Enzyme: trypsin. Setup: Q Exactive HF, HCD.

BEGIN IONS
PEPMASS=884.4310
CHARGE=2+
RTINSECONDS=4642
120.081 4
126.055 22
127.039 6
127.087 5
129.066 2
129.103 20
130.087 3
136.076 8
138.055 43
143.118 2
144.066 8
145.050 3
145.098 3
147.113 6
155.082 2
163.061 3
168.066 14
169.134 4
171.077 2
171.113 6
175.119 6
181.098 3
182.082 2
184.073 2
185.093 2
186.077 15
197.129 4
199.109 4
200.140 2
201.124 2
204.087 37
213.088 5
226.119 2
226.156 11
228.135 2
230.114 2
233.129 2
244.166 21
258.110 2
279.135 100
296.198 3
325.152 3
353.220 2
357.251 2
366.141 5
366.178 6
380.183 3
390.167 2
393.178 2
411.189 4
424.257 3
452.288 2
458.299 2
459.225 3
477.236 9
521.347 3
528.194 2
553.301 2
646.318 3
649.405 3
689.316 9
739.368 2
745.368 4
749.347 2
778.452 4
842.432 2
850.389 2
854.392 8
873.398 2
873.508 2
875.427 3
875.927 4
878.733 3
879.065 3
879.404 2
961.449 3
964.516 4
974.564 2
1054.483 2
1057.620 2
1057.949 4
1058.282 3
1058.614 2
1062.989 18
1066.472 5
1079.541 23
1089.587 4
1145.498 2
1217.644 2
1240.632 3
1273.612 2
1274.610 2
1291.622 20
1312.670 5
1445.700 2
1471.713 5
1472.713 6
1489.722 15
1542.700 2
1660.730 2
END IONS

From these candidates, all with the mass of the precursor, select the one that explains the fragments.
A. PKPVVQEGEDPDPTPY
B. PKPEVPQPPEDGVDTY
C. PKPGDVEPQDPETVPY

A

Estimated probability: 99%
Marked peaks:
| m/z | ion |
|---|---|
| 182.08 | y1 |
| 279.14 | y2 |
| 380.18 | y3 |
| 477.24 | y4 |
| 689.32 | y6 |
| 1542.70 | y14 |
| 226.16 | b2 |
| 521.35 | b5 |
| 649.41 | b6 |
| 778.45 | b7 |
| 964.52 | b9 |
| 1079.54 | b10 |
| 1291.62 | b12 |
| 646.32 | b12²⁺ |
| 1489.72 | b14 |
| 745.37 | b14²⁺ |
| 459.23 | y4-H2O |
| 1273.61 | b12-H2O |
| 1471.71 | b14-H2O |
| 875.43 | precursor-H2O²⁺ |
| 296.20 | internal PVV |
| 411.19 | internal PDPT |
| 424.26 | internal PVVQ |
| 553.30 | internal PVVQE |
| 136.08 | Imm-Y |
| 875.93 | precursor-H2O²⁺+i |
| 1274.61 | b12-H2O+i |
| 1472.71 | b14-H2O+i |